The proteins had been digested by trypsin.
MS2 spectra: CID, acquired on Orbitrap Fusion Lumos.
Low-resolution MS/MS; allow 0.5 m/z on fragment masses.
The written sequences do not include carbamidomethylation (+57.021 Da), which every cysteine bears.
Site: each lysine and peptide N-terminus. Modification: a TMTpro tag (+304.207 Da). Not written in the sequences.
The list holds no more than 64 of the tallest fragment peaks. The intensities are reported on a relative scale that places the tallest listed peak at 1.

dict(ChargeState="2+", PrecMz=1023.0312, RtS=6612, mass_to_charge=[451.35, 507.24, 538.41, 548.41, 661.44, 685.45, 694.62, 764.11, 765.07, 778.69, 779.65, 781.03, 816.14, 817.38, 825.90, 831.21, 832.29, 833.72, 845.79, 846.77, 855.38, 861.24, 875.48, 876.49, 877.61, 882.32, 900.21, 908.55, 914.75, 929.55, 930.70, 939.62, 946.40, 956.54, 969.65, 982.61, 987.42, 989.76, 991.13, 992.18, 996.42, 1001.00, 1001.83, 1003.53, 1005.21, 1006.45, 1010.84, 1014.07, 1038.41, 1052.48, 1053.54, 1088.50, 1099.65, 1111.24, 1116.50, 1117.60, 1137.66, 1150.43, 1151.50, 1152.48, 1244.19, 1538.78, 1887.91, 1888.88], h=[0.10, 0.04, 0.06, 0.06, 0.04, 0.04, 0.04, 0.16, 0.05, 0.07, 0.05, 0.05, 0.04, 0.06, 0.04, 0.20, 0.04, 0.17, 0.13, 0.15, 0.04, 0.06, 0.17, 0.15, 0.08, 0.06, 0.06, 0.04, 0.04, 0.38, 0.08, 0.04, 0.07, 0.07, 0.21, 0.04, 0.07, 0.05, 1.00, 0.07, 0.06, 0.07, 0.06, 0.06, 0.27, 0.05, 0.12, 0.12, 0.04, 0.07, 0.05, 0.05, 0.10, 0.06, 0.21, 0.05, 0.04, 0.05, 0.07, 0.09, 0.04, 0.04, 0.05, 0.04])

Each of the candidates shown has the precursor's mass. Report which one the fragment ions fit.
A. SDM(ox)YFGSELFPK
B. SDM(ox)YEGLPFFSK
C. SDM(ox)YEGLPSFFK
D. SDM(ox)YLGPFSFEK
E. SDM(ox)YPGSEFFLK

Candidate B. Tally of matched b and y ions: 5 for A, 12 for B, 10 for C, 6 for D and 6 for E.

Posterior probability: 99%
Identified fragments: y1 451.35 | b2 507.24 | y2 538.41 | y3 685.45 | b4 817.38 | y5 929.55 | y5 iso1 930.70 | b5 946.40 | b6 1003.53 | p-H2O++ 1014.07 | a7 1088.50 | y7 1099.65 | b7 1116.50 | b7 iso1 1117.60 | y10 1538.78